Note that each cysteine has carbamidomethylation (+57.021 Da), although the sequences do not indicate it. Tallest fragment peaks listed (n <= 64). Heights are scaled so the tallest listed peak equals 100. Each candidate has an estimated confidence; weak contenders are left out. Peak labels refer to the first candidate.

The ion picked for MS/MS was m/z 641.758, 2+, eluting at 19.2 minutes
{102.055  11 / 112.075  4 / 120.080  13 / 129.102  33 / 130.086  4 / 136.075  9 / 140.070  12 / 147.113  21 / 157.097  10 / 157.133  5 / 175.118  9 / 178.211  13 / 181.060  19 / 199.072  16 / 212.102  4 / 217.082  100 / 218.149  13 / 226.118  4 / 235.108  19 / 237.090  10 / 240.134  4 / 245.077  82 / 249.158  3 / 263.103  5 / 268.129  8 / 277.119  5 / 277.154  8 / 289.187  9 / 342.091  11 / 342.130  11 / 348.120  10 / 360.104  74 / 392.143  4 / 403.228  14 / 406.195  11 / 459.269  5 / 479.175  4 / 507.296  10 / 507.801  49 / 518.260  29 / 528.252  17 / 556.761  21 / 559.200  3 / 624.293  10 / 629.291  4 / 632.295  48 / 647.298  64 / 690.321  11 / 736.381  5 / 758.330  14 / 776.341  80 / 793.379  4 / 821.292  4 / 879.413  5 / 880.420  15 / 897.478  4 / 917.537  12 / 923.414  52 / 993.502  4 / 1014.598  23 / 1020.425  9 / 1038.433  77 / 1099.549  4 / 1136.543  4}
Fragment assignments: 147.113 (y1+) | 218.149 (y2+) | 289.187 (y3+) | 403.228 (y4+) | 518.260 (y5+) | 647.298 (y6+) | 776.341 (y7+) | 923.414 (y8+) | 1038.433 (y9+) | 245.077 (b2+) | 360.104 (b3+) | 129.102 (y1-H2O+) | 130.086 (y1-NH3+) | 629.291 (y6-H2O+) | 758.330 (y7-H2O+) | 1020.425 (y9-H2O+) | 342.091 (b3-H2O+) | 217.082 (a2+) | 235.108 (internal DF-CO) | 263.103 (internal DF) | 277.119 (internal FE) | 392.143 (internal EDF) | 102.055 (imm E) | 120.080 (imm F)
Match: DEDFEEDNAAK
Match probability: 0.99
Next best: nothing close
Modifications: none
Matched intensity: 63%
Bond coverage: 9 of 10
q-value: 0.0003
Measured neutral mass: 1281.501 Da
Specificity: one end was not made by the enzyme

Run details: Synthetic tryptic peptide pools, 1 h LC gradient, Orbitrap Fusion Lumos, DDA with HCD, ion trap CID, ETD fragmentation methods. Sample details: run type: standard; material: synthetic tryptic peptide pool. The technique used to fragment the peptides was HCD. Source: synthetic peptides.